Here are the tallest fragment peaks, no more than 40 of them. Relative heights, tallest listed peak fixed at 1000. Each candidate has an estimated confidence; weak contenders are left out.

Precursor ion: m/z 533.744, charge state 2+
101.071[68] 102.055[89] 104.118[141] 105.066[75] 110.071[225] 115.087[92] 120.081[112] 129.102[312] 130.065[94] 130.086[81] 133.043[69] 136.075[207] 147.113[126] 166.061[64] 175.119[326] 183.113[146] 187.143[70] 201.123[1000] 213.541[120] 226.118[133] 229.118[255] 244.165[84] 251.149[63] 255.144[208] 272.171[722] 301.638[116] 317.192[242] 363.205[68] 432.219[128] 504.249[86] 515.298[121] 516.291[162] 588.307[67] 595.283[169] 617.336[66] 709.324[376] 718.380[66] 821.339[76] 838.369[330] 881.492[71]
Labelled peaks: 102.055 = E immonium, 136.075 = Y immonium, 175.119 = y1, 201.123 = a2, 229.118 = b2, 317.192 = y3, 432.219 = y4, 595.283 = y5, 709.324 = y6, 838.369 = y7
Proposed peptides:
1. DLENYDAAR | 0.99
Cleavages seen: 6 of 8; Order not shown by the fragments: D1-L2

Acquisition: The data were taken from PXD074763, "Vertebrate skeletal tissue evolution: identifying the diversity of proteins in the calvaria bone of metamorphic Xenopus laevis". Sample: Xenopus laevis. Conditions of this sample: material: calvaria bone (frontoparietal); time: stage NF60 (metamorphic tadpole). The enzyme used for digestion was trypsin. The instrument in this experiment was Q Exactive HF-X; ions were fragmented by HCD.